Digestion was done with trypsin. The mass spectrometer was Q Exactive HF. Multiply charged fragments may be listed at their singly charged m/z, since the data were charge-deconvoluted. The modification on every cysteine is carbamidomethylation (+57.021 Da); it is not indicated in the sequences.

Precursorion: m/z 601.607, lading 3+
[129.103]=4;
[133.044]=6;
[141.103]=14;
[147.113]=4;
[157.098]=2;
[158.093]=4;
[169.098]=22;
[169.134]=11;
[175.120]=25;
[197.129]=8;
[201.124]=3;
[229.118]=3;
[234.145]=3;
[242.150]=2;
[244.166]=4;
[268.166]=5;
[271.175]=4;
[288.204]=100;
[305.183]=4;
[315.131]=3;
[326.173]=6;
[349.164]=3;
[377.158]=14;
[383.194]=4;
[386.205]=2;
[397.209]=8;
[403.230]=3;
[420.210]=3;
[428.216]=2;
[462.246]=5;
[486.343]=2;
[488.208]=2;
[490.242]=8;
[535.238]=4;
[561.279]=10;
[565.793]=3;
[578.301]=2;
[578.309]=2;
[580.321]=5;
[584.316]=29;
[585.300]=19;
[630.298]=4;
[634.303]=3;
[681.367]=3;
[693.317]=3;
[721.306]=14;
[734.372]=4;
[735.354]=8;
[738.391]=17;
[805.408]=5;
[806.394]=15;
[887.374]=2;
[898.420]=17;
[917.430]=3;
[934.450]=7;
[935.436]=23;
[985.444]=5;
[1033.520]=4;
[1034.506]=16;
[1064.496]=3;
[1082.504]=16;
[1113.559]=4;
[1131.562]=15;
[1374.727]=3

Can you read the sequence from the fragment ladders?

Charge 3+ and m/z 601.607 put the neutral mass of the precursor at 1801.799 Da.

y series | from C-terminus | start H2O + H+ (19.018):
y1 175.120: +156.102 = R
y? 580.321: +405.201 = an unresolved gap
y? 681.367: +101.046 = T
y? 738.391: +57.024 = G
y? 898.420: +160.029 = C(+57.02)
y? 985.444: +87.024 = S
y? 1082.504: +97.060 = P
From the last y ion to the whole peptide (MH+): 720.30 = an unresolved gap

Starting from a proton (1.007), the b series reads from the N-terminus:
b? 377.158: +376.151 = an unresolved gap
b? 490.242: +113.084 = L/I
b? 561.279: +71.037 = A
b? 721.306: +160.027 = C(+57.02)

Partial sequence: [376.151 Da]LACPSCGT[405.201 Da]R. Each L may be isoleucine.

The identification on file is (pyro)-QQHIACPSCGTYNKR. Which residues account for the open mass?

376.151 Da is (pyro)-QQH, whose residues add up to 376.150.
405.201 Da is YNK, whose residues add up to 405.201.
Its calculated mass is 1801.799 Da, and the precursor gives 1801.799.

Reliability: very strong
Ion assignments: y1+ (175.120), y4+ (580.321), y5+ (681.367), y6+ (738.391), y7+ (898.420), y8+ (985.444), y9+ (1082.504), b3+ (377.158), b4+ (490.242), b5+ (561.279), b6+ (721.306), y1-NH3+ (158.093), y9-H2O+ (1064.496), b8-H2O+ (887.374), a3+ (349.164), a4+ (462.246), a6+ (693.317), immonium C(cam) (133.044)